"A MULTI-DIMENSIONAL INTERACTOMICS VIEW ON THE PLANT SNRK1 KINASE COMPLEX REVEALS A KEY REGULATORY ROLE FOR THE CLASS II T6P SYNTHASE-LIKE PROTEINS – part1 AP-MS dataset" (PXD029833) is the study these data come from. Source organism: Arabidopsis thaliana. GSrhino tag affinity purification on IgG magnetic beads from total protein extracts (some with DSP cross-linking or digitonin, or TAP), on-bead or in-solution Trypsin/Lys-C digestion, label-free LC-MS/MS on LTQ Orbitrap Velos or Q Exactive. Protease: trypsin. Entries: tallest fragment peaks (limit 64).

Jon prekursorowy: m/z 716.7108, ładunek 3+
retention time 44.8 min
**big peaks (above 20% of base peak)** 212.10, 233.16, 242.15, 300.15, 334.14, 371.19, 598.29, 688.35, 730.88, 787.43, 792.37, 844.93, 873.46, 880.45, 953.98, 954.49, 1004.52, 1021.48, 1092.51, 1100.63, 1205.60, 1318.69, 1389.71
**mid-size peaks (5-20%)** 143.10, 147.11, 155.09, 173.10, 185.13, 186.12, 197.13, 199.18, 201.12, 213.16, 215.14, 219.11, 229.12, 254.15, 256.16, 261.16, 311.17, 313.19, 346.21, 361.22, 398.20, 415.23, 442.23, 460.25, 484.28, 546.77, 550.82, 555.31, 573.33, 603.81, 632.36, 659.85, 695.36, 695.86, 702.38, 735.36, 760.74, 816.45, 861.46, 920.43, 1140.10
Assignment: GALFADLAALLATQGHHDQAK
Estimated confidence: 0.99
Mass error: -0.8 ppm | Explained intensity: 67% | Cleavages seen: 16 of 20 | Observed mass: 2147.111 Da | Order not shown by the fragments: G1-L3, H17-D18, Q19-A20
Annotation:
ion	m/z
y1	147.11
y3	346.21
y5	598.29
y6	735.36
y7	792.37
y8	920.43
y9	1021.48
y10	1092.51
y10²⁺	546.77
y11	1205.60
y12	1318.69
y12²⁺	659.85
y13	1389.71
y13²⁺	695.36
y14²⁺	730.88
y15²⁺	787.43
y16²⁺	844.93
y17²⁺	880.45
y18²⁺	953.98
b3	242.15
b5	460.25
y2-NH3	201.12
int AL	185.13
int FA	219.11
int DL	229.12
int LF-CO	233.16
int LAA	256.16
int LF	261.16
int ADL	300.15
int FAD	334.14
y13²⁺ iso1	695.86
y18²⁺ iso1	954.49